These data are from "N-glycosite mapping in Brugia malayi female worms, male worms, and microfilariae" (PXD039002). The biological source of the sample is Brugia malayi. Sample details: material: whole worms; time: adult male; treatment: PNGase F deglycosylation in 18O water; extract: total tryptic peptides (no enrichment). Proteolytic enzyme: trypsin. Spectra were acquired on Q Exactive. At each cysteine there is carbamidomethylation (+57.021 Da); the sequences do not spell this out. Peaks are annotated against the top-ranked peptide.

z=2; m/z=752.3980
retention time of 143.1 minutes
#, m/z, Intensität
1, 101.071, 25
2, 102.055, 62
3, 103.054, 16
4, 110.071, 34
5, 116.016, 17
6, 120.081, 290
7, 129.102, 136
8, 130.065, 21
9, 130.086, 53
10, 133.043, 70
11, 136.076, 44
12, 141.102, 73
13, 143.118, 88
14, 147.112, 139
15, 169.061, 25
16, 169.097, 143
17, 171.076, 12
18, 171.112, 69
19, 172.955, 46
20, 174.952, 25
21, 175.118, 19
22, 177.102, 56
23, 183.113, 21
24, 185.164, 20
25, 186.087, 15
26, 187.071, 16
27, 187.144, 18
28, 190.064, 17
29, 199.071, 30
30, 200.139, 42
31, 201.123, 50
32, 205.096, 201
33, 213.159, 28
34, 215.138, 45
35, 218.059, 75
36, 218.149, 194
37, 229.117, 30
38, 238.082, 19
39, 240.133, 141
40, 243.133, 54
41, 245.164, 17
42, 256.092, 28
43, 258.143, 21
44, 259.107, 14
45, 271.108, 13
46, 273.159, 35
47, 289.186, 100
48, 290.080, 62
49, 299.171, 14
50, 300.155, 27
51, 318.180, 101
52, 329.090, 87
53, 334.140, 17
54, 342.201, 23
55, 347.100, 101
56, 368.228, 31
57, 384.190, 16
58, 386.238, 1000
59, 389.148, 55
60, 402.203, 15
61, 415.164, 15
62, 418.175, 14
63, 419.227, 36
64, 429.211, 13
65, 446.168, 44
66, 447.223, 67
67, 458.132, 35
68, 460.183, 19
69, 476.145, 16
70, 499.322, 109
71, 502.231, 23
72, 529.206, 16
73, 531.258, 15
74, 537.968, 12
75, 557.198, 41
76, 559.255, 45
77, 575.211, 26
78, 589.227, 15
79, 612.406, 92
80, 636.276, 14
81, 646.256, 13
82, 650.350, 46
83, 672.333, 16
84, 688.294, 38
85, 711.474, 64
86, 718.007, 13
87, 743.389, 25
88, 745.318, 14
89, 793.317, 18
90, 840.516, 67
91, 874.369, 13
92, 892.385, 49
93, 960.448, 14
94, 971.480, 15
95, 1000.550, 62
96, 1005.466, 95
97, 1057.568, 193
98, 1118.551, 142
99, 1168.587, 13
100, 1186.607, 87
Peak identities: 147.112 [y1] | 218.149 [y2] | 289.186 [y3] | 386.238 [y4] | 499.322 [y5] | 612.406 [y6] | 711.474 [y7] | 840.516 [y8] | 1000.550 [y9] | 1057.568 [y10] | 1186.607 [y11] | 650.350 [y12++] | 205.096 [b2] | 318.180 [b3] | 447.223 [b4] | 793.317 [b7] | 892.385 [b8] | 1005.466 [b9] | 1118.551 [b10] | 129.102 [y1-H2O] | 130.086 [y1-NH3] | 200.139 [y2-H2O] | 201.123 [y2-NH3] | 368.228 [y4-H2O] | 429.211 [b4-H2O] | 874.369 [b8-H2O] | 177.102 [a2] | 419.227 [a4] | 743.389 [precursor-H2O++] | 141.102 [internal-PA-CO] | 143.118 [internal-GL-CO] | 169.061 [internal-EG-H2O] | 169.097 [internal-PA] | 171.112 [internal-GL] | 185.164 [internal-VL-CO] | 187.071 [internal-EG] | 190.064 [internal-GC-CO] | 213.159 [internal-VL] | 215.138 [internal-LE-CO] | 218.059 [internal-GC] | 229.117 [internal-EV] | 240.133 [internal-PAA] | 243.133 [internal-LE] | 290.080 [internal-CE] | 300.155 [internal-GLE] | 329.090 [internal-EGC-H2O] | 342.201 [internal-EVL] | 347.100 [internal-EGC] | 389.148 [internal-CEV] | 446.168 [internal-GCEV] | 460.183 [internal-LEGC] | 476.145 [internal-EGCE] | 502.231 [internal-CEVL] | 102.055 [Imm-E] | 120.081 [Imm-F] | 133.043 [Imm-C(cam)]
Peptide: FGLEGCEVLIPAAK
Probability: 99%
PTMs: only the fixed ones | Formula: C68H110N16O20S | Theoretical neutral mass: 1502.7803 Da | Intensity explained: 84% | Cleavages seen: 12 of 13 | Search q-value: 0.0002 | From protein: 2-oxoglutarate dehydrogenase, mitochondrial (bma-ogdh-1, A0A0H5S5J7) | Residues: 282-295